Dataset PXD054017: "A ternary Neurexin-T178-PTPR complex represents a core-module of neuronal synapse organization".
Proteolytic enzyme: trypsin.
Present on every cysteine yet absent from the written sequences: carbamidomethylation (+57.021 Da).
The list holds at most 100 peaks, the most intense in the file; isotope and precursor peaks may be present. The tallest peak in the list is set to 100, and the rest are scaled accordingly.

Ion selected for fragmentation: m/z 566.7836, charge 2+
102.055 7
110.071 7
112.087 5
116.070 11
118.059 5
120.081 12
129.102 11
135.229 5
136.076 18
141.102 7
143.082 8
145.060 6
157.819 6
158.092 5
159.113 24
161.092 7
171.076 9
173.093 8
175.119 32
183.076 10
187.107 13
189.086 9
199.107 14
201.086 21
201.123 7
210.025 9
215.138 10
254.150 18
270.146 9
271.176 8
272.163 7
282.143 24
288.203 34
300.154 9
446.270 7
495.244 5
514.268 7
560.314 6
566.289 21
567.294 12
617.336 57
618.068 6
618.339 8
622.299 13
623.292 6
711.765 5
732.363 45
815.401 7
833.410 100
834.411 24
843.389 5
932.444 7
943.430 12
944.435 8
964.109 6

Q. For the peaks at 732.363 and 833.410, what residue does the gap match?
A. The match is threonine (T): gap 101.047, residue mass 101.048.

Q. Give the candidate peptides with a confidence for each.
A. [Acetyl]-ASVTDGNTGIR
Conf.: 0.99

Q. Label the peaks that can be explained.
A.
y8: 833.410
y6: 617.336
y7: 732.363
y2: 288.203
y1: 175.119
y8 M+1: 834.411
int(SV-CO): 159.113
b3-H2O: 282.143
b2: 201.086
int(SV): 187.107
b2-H2O: 183.076
b3: 300.154
a2: 173.093
y6 M+1: 618.339
y2-NH3: 271.176
a3: 272.163
int(VT): 201.123
y8-H2O: 815.401
y4: 446.270
y5: 560.314
y1-NH3: 158.092
imm. R-NH3: 112.087

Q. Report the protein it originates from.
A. Ras-related protein Rab-3B (Rab3b, Q63941, Rattus norvegicus), residues 2 to 12.

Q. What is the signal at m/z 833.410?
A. m/z 833.410 corresponds to y8, i.e. the last 8 residues (TDGNTGIR), charge 1+.

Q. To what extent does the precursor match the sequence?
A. Error +0.6 ppm vs. calculated m/z 566.7833.